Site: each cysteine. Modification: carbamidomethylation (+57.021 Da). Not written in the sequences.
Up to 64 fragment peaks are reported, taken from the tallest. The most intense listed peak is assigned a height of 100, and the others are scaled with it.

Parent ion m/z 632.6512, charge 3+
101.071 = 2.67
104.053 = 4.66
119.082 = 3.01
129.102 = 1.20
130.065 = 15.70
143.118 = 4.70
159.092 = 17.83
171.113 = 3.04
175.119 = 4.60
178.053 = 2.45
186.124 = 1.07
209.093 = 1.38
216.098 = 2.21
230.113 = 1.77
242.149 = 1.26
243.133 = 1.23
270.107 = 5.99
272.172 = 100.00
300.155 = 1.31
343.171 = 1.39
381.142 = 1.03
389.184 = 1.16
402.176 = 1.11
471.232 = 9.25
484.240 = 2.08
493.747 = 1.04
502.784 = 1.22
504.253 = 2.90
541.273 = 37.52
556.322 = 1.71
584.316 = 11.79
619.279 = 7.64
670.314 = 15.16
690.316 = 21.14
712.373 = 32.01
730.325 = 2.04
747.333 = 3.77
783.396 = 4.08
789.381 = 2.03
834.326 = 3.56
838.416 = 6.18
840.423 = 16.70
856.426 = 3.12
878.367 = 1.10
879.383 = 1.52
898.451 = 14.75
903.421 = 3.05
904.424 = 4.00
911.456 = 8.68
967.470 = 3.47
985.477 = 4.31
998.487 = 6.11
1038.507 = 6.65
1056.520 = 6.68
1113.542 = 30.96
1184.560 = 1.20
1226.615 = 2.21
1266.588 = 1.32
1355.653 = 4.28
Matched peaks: 101.071 Imm-Q; 143.118 int(GI-CO); 159.092 Imm-W; 171.113 int(GI); 175.119 y1; 216.098 int(SAG); 242.149 int(QI); 243.133 int(IE); 270.107 int(PGD); 272.172 y2; 300.155 int(GIE); 343.171 b3; 402.176 int(QWS); 471.232 b4; 484.240 b8-H2O++; 541.273 y5; 556.322 a5; 584.316 b5; 670.314 y6; 712.373 b6; 783.396 y7; 840.423 y8; 898.451 b7; 911.456 y9; 967.470 b8-H2O; 985.477 b8; 998.487 y10; 1038.507 b9-H2O; 1056.520 b9; 1113.542 b10; 1184.560 y11; 1226.615 b11; 1355.653 b12
Candidate sequences:
1) RADQIQWSAGIEPGDPR - 0.99
Calculated mass: 1894.9286 Da
Precursor mass error: +1.7 ppm
Intensity explained: 79%
Cleavages seen: 12 of 16
From protein: Isocitrate lyase (aceA, P0A9G6)
Residues: 130-146
Taxon: Escherichia coli
Neutral mass: 1894.932 Da
Order not shown by the fragments: R1-D3, P13-D15

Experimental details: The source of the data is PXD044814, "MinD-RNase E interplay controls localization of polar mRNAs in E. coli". The sample was taken from Escherichia coli. Experimental condition: strain: chi1488 (minicell-producing); material: minicells (cell poles); extract: anti-GFP pull-down of MS2-GFP-bound RNA, on-bead tryptic digest. Digest: trypsin. Run on Q Exactive Plus. Multiply charged fragments may be listed at their singly charged m/z, since the data were charge-deconvoluted.